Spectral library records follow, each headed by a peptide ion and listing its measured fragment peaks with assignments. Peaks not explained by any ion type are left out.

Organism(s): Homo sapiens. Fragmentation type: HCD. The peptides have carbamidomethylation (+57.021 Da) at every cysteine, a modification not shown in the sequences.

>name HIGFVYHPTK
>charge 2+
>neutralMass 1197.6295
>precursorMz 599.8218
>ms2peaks
    110.071: 100 imm. H
    120.081: 12 imm. F
    129.102: 21 y(1)-H2O
    130.086: 10 y(1)-NH3
    136.075: 6 imm. Y
    143.118: 4 internal-IG-CO
    147.112: 21 y(1)
    171.112: 6 internal-IG
    181.096: 3 internal-PT-H2O
    199.107: 7 internal-PT
    223.155: 83 a(2)
    230.150: 3 y(2)-H2O
    235.118: 7 internal-HP
    248.160: 9 y(2)
    251.150: 38 b(2)
    290.160: 4 b(3)-H2O
    304.164: 5 internal-GFV
    308.171: 4 b(3)
    327.203: 4 y(3)-H2O
    345.214: 30 y(3)
    427.719: 4 b(7)(2+)
    455.239: 3 b(4)
    464.260: 5 y(4)-H2O
    482.272: 6 y(4)
    554.310: 5 b(5)
    590.820: 4 precursor-H2O(2+)
    645.336: 4 y(5)
    689.378: 5 a(6)
    717.370: 12 b(6)
    930.484: 3 y(8)-H2O
    948.491: 25 y(8)
    1061.578: 7 y(9)
END
Estimated confidence: near certain, 99%